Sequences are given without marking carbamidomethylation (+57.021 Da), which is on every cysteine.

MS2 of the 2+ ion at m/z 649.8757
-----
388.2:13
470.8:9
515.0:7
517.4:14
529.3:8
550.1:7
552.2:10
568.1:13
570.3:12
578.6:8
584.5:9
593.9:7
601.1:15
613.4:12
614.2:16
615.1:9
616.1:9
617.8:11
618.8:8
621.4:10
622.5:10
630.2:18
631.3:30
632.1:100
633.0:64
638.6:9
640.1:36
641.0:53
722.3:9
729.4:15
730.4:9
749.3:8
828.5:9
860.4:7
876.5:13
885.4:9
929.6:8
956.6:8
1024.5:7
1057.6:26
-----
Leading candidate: IQQTVQNVLQK
Estimated probability: 0.99
Elemental formula: C56H99N17O18; Error: +1.1 ppm; Bond coverage: 6 of 10; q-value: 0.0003; Measured neutral mass: 1297.737 Da
What each peak is:
-----
388.2:13 (y3)
470.8:9 (unknown)
515.0:7 (unknown)
517.4:14 (unknown)
529.3:8 (y9^2)
550.1:7 (unknown)
552.2:10 (b5-H2O)
568.1:13 (unknown)
570.3:12 (b5)
578.6:8 (unknown)
584.5:9 (unknown)
593.9:7 (unknown)
601.1:15 (unknown)
613.4:12 (unknown)
614.2:16 (unknown)
615.1:9 (unknown)
616.1:9 (unknown)
617.8:11 (unknown)
618.8:8 (unknown)
621.4:10 (unknown)
622.5:10 (unknown)
630.2:18 (unknown)
631.3:30 (unknown)
632.1:100 (unknown)
633.0:64 (unknown)
638.6:9 (unknown)
640.1:36 (unknown)
641.0:53 (parent-H2O^2)
722.3:9 (unknown)
729.4:15 (y6)
730.4:9 (y6+i)
749.3:8 (unknown)
828.5:9 (y7)
860.4:7 (unknown)
876.5:13 (unknown)
885.4:9 (unknown)
929.6:8 (y8)
956.6:8 (unknown)
1024.5:7 (b9)
1057.6:26 (y9)
-----

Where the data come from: Digestion protease: trypsin. Fragmented by CID. Expect fragment mass errors of up to 0.5 m/z.